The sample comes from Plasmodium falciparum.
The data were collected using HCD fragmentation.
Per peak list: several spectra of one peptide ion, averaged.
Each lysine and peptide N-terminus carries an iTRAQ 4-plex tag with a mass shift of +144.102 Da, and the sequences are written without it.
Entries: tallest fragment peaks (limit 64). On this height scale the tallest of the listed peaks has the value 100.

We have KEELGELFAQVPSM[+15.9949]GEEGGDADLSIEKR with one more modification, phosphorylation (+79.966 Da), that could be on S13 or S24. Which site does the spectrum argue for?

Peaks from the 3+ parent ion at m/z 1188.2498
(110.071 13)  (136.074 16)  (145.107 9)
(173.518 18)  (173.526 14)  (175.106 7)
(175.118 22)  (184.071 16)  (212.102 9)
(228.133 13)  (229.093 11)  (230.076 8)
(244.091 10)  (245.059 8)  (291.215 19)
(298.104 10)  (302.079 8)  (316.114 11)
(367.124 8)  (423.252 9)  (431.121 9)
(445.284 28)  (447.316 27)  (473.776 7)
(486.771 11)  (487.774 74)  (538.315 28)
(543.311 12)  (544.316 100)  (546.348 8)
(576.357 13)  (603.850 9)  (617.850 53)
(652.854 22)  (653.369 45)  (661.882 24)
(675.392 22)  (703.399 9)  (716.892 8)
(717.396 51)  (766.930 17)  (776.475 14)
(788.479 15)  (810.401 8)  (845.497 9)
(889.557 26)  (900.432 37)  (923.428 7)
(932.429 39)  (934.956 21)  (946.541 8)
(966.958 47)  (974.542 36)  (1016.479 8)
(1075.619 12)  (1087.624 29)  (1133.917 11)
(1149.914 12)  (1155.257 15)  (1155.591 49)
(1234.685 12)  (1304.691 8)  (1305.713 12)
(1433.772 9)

Site: S13. Peptide: KEELGELFAQVPS[+79.9663]M[+15.9949]GEEGGDADLSIEKR. There is a fit between y6^2 at 445.284, y8^2 at 538.315 and y6 at 889.557 and S13, and none between y6^2 at 445.284, y8^2 at 538.315 and y6 at 889.557 and S24.

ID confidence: very high
Marked peaks: 175.118: y1; 447.316: y2; 576.357: y3; 776.475: y5; 889.557: y6; 445.284: y6^2; 1075.619: y8; 538.315: y8^2; 1304.691: y11; 652.854: y11^2; 810.401: y14^2; 546.348: b2; 675.392: b3; 788.479: b4; 845.497: b5; 423.252: b5^2; 974.542: b6; 487.774: b6^2; 1087.624: b7; 544.316: b7^2; 1234.685: b8; 617.850: b8^2; 653.369: b9^2; 1433.772: b10; 717.396: b10^2; 766.930: b11^2; 966.958: y17-98^2; 946.541: a6; 1155.591: p-98^3; 228.133: internal QV; 230.076: internal GGD; 244.091: internal EGG; 298.104: internal GEE-18; 316.114: internal GEE; 145.107: intact tag